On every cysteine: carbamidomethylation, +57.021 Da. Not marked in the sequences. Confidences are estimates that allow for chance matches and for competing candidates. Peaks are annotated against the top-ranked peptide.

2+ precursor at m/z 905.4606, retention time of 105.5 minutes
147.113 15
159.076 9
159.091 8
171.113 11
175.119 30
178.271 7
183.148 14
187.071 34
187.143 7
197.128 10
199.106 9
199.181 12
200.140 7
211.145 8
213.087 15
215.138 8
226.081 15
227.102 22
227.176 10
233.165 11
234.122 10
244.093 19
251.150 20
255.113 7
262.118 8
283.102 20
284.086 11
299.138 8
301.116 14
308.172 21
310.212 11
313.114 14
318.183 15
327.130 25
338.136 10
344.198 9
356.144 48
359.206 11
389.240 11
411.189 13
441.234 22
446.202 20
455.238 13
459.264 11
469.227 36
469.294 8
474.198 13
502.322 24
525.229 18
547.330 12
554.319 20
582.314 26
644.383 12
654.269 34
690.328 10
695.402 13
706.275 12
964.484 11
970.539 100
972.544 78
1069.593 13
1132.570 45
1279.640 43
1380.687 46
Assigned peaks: 147.113 = y1 +K | 389.240 = y3 +LE | 502.322 = y4 +L | 970.539 = y8 | 1069.593 = y9 +V | 411.189 = b4 | 525.229 = b5 +N | 654.269 = b6 +E | 197.128 = a2
Likeliest peptide: (pyro)-QLGENESVPEEILLEK
Estimated probability: 99%
Mods: cyclisation to pyroglutamate on the N-terminus; Calculated mass: 1808.9044 Da; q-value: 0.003; Protein: Ropporin-1-like protein (g.24510, A0A1B6FFD7); Order taken from the database: Q1-E4, P9-I12, L14-E15
Another precursor seems to contribute: LGFLTFCPTNLGTTIR, charge 2, m/z 905.98; its peaks: 171.113 = b2 | 175.119 = y1 | 318.183 = b3 | 972.544 = y9 | 1132.570 = y10 | 1279.640 = y11 | 1380.687 = y12

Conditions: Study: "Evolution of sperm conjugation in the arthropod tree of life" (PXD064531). Recorded for this sample: organism: Cuerna striata; material: spermatostyles (pooled from several males); extract: SDS-PAGE gel slice, in-gel tryptic digest; fraction: gel slice 2. Protein cleavage by trypsin. Instrument: Orbitrap Fusion Lumos.